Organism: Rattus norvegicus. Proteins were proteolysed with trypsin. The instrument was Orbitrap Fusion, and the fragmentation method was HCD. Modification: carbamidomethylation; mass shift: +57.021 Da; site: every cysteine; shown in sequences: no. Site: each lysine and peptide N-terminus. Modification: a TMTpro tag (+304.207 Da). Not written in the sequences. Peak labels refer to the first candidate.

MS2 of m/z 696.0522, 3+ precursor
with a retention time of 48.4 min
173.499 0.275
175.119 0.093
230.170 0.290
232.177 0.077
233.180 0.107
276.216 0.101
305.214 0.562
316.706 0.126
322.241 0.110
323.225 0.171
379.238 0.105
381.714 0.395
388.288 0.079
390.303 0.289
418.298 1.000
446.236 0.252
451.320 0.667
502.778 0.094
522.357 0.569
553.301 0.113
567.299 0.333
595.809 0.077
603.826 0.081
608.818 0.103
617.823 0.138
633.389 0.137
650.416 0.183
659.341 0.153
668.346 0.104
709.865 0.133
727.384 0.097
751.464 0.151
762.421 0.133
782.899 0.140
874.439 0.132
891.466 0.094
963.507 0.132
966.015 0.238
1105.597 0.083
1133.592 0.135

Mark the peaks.
305.21 -> cleaved tag, 381.71 -> b3++, 446.24 -> b4++, 451.32 -> y1, 502.78 -> b5++, 522.36 -> y2, 567.30 -> b6++, 608.82 -> b7-H2O++, 617.82 -> b7++, 633.39 -> y3-NH3, 650.42 -> y3, 659.34 -> b8-H2O++, 668.35 -> b8++, 709.87 -> b9-H2O++, 751.46 -> y4, 762.42 -> b3, 782.90 -> b10++, 874.44 -> b4-NH3, 891.47 -> b4, 1105.60 -> a6, 1133.59 -> b6

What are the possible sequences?
RWDELETTTQAK [confident, 99%]

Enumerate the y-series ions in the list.
y1, y2, y3 and y4.

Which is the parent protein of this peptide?
Spectrin beta chain, non-erythrocytic 2 (Sptbn2, Q9QWN8), residues 1364 to 1375.

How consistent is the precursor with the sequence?
By calculation the m/z is 696.0523, which means an error of -0.2 ppm.

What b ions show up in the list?
b3, b4, b5, b6, b7, b8 and b10.